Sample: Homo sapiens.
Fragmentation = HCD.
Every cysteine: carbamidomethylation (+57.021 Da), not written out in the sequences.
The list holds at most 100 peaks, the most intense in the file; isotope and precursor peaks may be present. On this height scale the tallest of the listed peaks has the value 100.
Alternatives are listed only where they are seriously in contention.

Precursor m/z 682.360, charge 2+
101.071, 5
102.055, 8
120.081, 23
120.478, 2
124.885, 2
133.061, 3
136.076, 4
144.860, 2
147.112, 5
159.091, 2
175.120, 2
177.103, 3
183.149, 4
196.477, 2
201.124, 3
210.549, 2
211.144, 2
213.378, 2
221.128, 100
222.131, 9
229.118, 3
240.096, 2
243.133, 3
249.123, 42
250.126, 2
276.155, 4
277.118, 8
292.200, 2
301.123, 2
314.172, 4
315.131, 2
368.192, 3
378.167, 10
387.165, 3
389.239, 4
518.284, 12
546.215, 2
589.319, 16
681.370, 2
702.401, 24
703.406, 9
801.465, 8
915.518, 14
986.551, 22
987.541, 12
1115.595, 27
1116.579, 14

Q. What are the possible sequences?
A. TFEANVLAELEK, 99%

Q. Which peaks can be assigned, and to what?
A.
102.055,Imm-E
120.081,Imm-F
147.112,y1
221.128,a2
222.131,a2+i
243.133,int. EL
249.123,b2
250.126,b2+i
276.155,y2
277.118,int. FE
314.172,int. LAE
315.131,int. EAN
378.167,b3
389.239,y3
518.284,y4
546.215,b5-NH3
589.319,y5
702.401,y6
703.406,y6+i
801.465,y7
915.518,y8
986.551,y9
1115.595,y10